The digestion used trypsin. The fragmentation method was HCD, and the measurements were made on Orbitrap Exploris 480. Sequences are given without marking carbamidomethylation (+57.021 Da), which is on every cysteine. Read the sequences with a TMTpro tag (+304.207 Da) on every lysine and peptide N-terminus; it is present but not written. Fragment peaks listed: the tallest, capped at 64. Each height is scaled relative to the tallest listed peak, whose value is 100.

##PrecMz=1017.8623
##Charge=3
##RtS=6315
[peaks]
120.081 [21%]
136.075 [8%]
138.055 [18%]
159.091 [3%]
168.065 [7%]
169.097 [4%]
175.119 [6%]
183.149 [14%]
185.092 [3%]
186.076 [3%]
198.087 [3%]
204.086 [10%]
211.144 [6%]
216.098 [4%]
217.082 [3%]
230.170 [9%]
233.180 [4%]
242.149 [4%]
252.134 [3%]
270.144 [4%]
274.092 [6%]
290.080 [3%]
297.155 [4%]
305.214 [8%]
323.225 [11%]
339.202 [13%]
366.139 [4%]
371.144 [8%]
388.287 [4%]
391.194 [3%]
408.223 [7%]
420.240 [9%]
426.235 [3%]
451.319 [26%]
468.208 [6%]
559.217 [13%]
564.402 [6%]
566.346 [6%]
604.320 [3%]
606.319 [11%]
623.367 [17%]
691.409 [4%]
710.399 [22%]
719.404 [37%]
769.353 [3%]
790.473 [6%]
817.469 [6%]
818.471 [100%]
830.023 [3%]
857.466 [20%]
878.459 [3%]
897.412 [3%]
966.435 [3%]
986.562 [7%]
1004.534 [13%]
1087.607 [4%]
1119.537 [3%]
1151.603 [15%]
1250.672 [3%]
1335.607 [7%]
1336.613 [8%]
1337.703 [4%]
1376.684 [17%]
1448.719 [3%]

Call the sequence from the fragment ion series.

The precursor at m/z 1017.8623, charge 3+, has a neutral mass of 3050.565 Da.

Take water plus a proton (19.018) as the start and read the y series from the C-terminus:
y1 451.319: +432.301 = K(+304.21)
y2 566.346: +115.027 = D
y3 623.367: +57.021 = G
y4 710.399: +87.032 = S
y5 857.466: +147.067 = F
y6 1004.534: +147.068 = F
y7 1151.603: +147.069 = F
y8 1250.672: +99.069 = V
y9 1337.703: +87.031 = S
MH+ minus the last y ion: 1713.87 = residues left unassigned

b ions in order from the N-terminus, measured from a proton (1.007):
b1 420.240: +419.233 = D with the terminal +304.21
b2 606.319: +186.079 = W
b3 719.404: +113.085 = L/I
b4 818.471: +99.067 = V
b6 986.562: +168.091 = a mass that would fit A + P
b7 1087.607: +101.045 = T
b9 1376.684: +289.077 = a mass that would fit C(+57.02) + E

Given the precursor mass, the b ion at 1376.684 and the y ion at 1337.703 break bonds that are 338.19 apart: residues left unassigned

Reading, N- to C-terminus: DWLV(168.091 Da)T(289.077 Da)(338.19 Da)SVFFFSGDK (unresolved stretches are given as masses). Any L could be I.

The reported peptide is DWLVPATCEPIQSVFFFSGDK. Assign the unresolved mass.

Gap 168.091 -> PA (168.090)
Gap 289.077 -> C(cam)E (289.073)
Gap 338.19 -> PIQ (338.195)
Peptide mass: 3050.571 Da (calculated).

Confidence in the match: 0.99
Peak labels:
818.471 → b4
719.404 → b3
451.319 → y1
710.399 → y4
120.081 → F immonium
857.466 → y5
1376.684 → b9
623.367 → y3
1151.603 → y7
183.149 → internal PI-28
339.202 → internal PIQ
1004.534 → y6
559.217 → internal PATCE
606.319 → b2
420.240 → b1
305.214 → cleaved tag
986.562 → b6
566.346 → y2
211.144 → internal PI
790.473 → a4
216.098 → internal QS
169.097 → internal PA
270.144 → internal PAT
1337.703 → y9
691.409 → a3
242.149 → internal IQ
1087.607 → b7
198.087 → internal QS-18
252.134 → internal PAT-18
426.235 → internal PIQS
1250.672 → y8
290.080 → internal CE
159.091 → W immonium